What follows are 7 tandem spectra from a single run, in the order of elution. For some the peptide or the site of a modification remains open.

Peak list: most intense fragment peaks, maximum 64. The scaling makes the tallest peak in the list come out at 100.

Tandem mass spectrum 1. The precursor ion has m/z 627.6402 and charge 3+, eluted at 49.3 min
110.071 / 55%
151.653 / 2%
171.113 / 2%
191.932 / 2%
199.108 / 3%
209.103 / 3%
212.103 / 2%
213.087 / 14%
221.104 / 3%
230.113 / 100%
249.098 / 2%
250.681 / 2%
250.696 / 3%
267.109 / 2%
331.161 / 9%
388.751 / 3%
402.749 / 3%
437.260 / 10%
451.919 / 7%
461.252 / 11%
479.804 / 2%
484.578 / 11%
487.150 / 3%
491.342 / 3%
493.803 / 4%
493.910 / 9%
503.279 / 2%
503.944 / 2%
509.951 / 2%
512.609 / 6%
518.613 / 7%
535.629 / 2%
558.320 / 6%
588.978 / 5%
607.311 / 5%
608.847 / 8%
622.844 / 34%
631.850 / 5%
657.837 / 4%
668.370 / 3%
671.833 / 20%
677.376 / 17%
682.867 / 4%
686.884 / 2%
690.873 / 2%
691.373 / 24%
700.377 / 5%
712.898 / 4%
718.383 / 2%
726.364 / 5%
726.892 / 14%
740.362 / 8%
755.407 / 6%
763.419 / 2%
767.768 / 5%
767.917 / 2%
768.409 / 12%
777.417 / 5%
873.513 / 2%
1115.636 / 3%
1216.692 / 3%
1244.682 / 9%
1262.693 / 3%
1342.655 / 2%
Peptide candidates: {"[+304.2071]-LRTES[+79.9663]IEEHATPN": "low, 60%", "something unlisted": "low, 40%"}
Precursor neutral mass: 1879.899 Da
Annotation: 230.113 y(2) | 110.071 Imm-H | 622.844 b(8)-H3PO4(2+) | 691.373 b(9)-H3PO4(2+) | 671.833 b(8)(2+) | 213.087 y(2)-NH3 | 726.892 b(10)-H3PO4(2+) | 437.260 b(5)-H3PO4(2+) | 1244.682 b(8)-H3PO4 | 331.161 y(3) | 740.362 b(9)(2+) | 558.320 b(7)-H3PO4(2+) | 607.311 b(7)(2+) | 777.417 b(11)-H3PO4(2+) | 493.803 b(6)-H3PO4(2+) | 402.749 b(4)(2+) | 199.108 int. TP | 209.103 int. HA | 1115.636 b(7)-H3PO4 | 171.113 int. TP-CO | 267.109 int. EH | 1342.655 b(8) | 873.513 b(5)-H3PO4 | 249.098 int. EH-H2O | 212.103 y(2)-H2O

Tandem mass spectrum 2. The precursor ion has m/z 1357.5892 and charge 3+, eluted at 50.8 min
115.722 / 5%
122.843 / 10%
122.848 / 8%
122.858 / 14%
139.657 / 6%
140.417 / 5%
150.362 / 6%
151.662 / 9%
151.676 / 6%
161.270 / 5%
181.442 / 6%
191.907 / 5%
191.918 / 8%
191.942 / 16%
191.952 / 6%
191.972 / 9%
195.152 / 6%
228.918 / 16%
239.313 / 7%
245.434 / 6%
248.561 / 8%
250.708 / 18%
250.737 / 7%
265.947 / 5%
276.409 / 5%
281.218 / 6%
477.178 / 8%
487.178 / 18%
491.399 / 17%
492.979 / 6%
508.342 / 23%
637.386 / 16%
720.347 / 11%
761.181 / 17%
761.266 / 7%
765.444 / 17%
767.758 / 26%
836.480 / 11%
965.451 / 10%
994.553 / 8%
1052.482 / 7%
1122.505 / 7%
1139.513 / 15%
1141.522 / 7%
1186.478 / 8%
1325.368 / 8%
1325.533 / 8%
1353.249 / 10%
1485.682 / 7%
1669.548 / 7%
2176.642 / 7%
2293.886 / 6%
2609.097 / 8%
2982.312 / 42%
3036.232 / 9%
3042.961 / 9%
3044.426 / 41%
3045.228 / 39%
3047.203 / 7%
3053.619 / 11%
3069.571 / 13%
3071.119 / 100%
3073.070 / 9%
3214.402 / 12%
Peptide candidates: {"[+304.2071]-EGGGDSSASSPTEEEQEQGEMSAC[+57.0215]SDEGTAQEGK[+304.2071] with an M+1 precursor": "medium, 80%", "something unlisted": "very low, 20%"}
Precursor neutral mass: 4069.746 Da (M+1 peak)
Annotation: 508.342 y(2) | 765.444 y(4) | 637.386 y(3) | 1139.513 b(10) | 836.480 y(5) | 720.347 b(5) | 965.451 b(8) | 994.553 y(7) | 1052.482 b(9) | 1485.682 y(11)

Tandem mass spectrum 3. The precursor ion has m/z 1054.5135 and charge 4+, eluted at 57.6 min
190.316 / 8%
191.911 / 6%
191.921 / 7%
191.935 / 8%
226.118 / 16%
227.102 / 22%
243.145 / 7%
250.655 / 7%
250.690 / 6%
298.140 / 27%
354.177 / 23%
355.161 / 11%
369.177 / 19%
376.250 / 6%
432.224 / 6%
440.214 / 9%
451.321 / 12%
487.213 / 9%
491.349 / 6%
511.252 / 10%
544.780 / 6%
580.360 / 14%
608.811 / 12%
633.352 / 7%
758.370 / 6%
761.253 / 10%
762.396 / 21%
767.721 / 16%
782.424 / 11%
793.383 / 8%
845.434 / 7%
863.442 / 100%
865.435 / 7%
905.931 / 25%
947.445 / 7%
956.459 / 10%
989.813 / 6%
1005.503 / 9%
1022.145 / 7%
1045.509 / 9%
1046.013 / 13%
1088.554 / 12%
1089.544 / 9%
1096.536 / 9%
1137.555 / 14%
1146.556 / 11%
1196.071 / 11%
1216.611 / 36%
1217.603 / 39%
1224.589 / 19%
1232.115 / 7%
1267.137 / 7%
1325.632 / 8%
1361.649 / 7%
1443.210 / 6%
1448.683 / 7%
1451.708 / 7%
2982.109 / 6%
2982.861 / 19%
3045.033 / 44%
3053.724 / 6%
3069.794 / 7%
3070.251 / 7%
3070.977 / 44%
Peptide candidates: {"[+304.2071]-AQEETPQQPEAAAAVTTPVT[+79.9663]PAGHSHPETNSN[+0.9840]EK[+304.2071] with an M+1 precursor": "low, 50%", "[+304.2071]-AQEETPQQPEAAAAVTT[+79.9663]PVTPAGHSHPETNSNEK[+304.2071] with an M+2 precursor": "very low, 15%", "[+304.2071]-AQEETPQQPEAAAAVTTPVT[+79.9663]PAGHSHPETNSNEK[+304.2071] with an M+2 precursor": "very low, 5%", "[+304.2071]-AQEETPQQPEAAAAVT[+79.9663]TPVTPAGHSHPETNSNEK[+304.2071] with an M+2 precursor": "very low, 5%", "something unlisted": "very low, 25%"}
Precursor neutral mass: 4214.025 Da (M+1 peak)
Annotation (best match): 863.442 b(5) | 1216.611 b(8) | 298.140 int. PEA | 354.177 int. PQQ | 762.396 b(4) | 369.177 int. PEAA | 226.118 int. PAG | 580.360 y(2) | 1088.554 b(7) | 451.321 y(1) | 355.161 int. QPE | 782.424 y(4) | 511.252 int. PEAAAA | 440.214 int. PEAAA | 633.352 b(3) | 845.434 b(5)-H2O | 376.250 b(1)

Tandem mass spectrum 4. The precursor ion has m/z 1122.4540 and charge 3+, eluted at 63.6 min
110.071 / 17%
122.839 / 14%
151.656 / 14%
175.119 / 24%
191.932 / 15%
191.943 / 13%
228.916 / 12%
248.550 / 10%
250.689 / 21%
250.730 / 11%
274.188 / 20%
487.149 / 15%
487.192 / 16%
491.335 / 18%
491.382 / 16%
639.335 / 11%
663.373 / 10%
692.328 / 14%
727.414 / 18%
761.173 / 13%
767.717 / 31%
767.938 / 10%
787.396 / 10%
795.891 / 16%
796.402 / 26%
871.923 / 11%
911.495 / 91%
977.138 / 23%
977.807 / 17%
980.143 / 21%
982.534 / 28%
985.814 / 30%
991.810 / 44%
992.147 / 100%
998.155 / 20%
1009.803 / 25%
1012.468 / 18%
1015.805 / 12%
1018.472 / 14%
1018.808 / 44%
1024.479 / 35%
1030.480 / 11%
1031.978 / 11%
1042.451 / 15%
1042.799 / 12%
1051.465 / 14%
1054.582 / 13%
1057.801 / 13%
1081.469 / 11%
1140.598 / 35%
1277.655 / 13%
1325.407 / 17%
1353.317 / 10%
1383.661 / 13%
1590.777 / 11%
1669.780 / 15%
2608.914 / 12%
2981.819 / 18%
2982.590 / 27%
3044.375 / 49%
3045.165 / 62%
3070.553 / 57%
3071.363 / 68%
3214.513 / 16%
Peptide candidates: {"[+304.2071]-SRDES[+79.9663]AS[+79.9663]ETS[+79.9663]T[+79.9663]PSEHSAAPSPQVEVR": "very low, 30%", "[+304.2071]-SRDES[+79.9663]ASET[+79.9663]S[+79.9663]T[+79.9663]PSEHSAAPSPQVEVR": "very low, 20%", "[+304.2071]-SRDES[+79.9663]AS[+79.9663]ET[+79.9663]ST[+79.9663]PSEHSAAPSPQVEVR": "very low, 10%", "[+304.2071]-SRDES[+79.9663]AS[+79.9663]ET[+79.9663]S[+79.9663]TPSEHSAAPSPQVEVR": "very low, 10%", "something unlisted": "very low, 30%"}
Too few site-determining ions to place the modification firmly.
Precursor neutral mass: 3364.340 Da
Annotation (best match): 911.495 y(8) | 1140.598 y(11) | 982.534 y(9) | 175.119 y(1) | 274.188 y(2) | 727.414 y(6) | 110.071 Imm-H | 795.891 y(15)(2+) | 1277.655 y(12) | 1590.777 y(15) | 639.335 y(12)(2+) | 663.373 b(3)

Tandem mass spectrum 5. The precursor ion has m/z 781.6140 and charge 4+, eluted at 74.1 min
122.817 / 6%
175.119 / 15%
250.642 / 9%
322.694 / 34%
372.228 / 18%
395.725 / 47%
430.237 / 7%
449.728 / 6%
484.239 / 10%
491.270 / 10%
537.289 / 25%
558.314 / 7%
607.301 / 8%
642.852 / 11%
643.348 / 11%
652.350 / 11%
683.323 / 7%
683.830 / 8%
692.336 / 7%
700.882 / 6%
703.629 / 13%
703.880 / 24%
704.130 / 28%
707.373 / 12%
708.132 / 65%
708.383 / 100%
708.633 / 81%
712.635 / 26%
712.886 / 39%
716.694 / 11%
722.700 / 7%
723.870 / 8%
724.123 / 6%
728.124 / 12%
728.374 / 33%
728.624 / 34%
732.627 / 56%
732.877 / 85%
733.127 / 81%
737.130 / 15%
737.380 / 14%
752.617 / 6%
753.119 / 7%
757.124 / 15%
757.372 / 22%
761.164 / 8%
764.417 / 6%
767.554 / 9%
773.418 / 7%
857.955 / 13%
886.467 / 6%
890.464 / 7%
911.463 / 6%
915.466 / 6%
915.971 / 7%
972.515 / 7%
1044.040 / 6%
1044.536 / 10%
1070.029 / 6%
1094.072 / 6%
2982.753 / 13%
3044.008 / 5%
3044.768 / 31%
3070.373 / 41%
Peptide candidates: {"[+304.2071]-RNS[+79.9663]VGSLDS[+79.9663]TIEGSVISS[+79.9663]PRPHQR": "very low, 35%", "[+304.2071]-RNS[+79.9663]VGSLDST[+79.9663]IEGSVISS[+79.9663]PRPHQR": "very low, 20%", "[+304.2071]-RNS[+79.9663]VGSLDSTIEGSVIS[+79.9663]S[+79.9663]PRPHQR": "very low, 15%", "[+304.2071]-RNS[+79.9663]VGS[+79.9663]LDSTIEGSVISS[+79.9663]PRPHQR": "very low, 10%", "something unlisted": "very low, 20%"}
Too few site-determining ions to place the modification firmly.
Precursor neutral mass: 3122.427 Da
Annotation (best match): 395.725 y(6)(2+) | 322.694 b(3)-H3PO4(2+) | 537.289 y(4) | 757.372 prec-H3PO4(4+) 13C | 372.228 b(4)-H3PO4(2+) | 757.124 prec-H3PO4(4+) | 175.119 y(1) | 484.239 b(6)-H2O(2+) | 607.301 b(8)(2+) | 692.336 b(10)-H3PO4(2+) | 430.237 y(7)-H3PO4(2+) | 773.418 y(6)-NH3 | 558.314 b(8)-H3PO4(2+) | 449.728 b(5)(2+)

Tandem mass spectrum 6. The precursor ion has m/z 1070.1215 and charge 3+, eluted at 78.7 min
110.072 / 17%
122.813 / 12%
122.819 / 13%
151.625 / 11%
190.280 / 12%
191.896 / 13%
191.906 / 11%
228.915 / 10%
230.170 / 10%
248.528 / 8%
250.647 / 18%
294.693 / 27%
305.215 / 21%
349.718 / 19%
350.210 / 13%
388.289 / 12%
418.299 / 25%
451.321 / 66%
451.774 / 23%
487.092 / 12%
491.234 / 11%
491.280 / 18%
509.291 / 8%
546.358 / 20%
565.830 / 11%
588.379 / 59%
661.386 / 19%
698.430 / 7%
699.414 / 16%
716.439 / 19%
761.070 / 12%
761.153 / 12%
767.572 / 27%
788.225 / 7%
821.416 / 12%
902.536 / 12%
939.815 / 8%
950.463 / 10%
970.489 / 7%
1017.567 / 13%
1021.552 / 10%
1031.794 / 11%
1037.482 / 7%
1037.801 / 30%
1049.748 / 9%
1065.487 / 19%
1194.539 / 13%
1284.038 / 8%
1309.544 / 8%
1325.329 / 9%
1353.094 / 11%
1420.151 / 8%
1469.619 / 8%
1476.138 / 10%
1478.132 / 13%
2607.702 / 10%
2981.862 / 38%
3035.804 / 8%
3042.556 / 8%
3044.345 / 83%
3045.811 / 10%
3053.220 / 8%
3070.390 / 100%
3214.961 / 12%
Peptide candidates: {"[+304.2071]-LQNC[+57.0215]EDEDS[+79.9663]DEDDELDSVQHK[+304.2071]": "fairly high, 90%"}
Modifications: a TMTpro tag on the N-terminus, carbamidomethylation on C4, phosphorylation on S9 and a TMTpro tag on K21 | Elemental formula: C114[13C]14H201N30[15N]4O57PS | Protein's organism: Mus musculus | Precursor neutral mass: 3207.343 Da
Annotation: 451.321 y(1) | 588.379 y(2) | 294.693 y(2)(2+) | 418.299 b(1) | 451.774 y(5)(2+) | 305.215 tag ion | 546.358 b(2) | 716.439 y(3) | 110.072 Imm-H | 699.414 y(3)-NH3 | 1017.567 y(6) | 350.210 y(3)-NH3(2+) | 902.536 y(5) | 565.830 y(7)(2+) | 509.291 y(6)(2+) | 1037.482 prec-H3PO4(3+) | 698.430 y(3)-H2O

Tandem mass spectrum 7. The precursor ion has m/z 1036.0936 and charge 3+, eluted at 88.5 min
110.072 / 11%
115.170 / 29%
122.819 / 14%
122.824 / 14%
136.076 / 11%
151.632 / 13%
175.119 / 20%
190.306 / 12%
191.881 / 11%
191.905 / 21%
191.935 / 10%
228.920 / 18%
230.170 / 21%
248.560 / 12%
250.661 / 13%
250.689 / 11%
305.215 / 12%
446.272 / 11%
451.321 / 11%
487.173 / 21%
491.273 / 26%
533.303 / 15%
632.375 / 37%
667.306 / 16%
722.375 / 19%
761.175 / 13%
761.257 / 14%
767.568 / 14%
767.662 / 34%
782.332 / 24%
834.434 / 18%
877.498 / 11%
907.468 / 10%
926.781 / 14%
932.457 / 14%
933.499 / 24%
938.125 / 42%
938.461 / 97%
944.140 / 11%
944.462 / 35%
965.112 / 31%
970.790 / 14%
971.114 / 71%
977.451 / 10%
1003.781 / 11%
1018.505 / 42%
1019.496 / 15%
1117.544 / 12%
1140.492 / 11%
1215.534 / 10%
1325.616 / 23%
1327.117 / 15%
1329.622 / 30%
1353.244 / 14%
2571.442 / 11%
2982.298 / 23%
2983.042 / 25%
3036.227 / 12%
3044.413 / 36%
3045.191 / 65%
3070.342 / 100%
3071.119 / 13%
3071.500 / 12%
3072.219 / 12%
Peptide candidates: {"[+304.2071]-SC[+57.0215]DNAS[+79.9663]AK[+304.2071]S[+79.9663]SDS[+79.9663]DVSDVSAISR": "very low, 35%", "[+304.2071]-SC[+57.0215]DNAS[+79.9663]AK[+304.2071]SS[+79.9663]DS[+79.9663]DVSDVSAISR": "very low, 35%", "[+304.2071]-SC[+57.0215]DNASAK[+304.2071]S[+79.9663]S[+79.9663]DS[+79.9663]DVSDVSAISR": "very low, 5%", "something unlisted": "very low, 25%"}
Too few site-determining ions to place the modification firmly.
Precursor neutral mass: 3105.259 Da
Annotation (best match): 632.375 y(6) | 933.499 y(9) | 175.119 y(1) | 834.434 y(8) | 667.306 b(3) | 533.303 y(5) | 305.215 tag ion | 1117.544 y(11)-H3PO4 | 446.272 y(4) | 1215.534 y(11)

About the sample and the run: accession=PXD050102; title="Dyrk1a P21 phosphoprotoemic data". Sample species: Mus musculus. Sample details: material: whole brain; time: postnatal day 21; extract: phosphopeptide immunoaffinity enrichment. Enzymatic digestion was performed using trypsin. Instrument and fragmentation method: Orbitrap Fusion, HCD.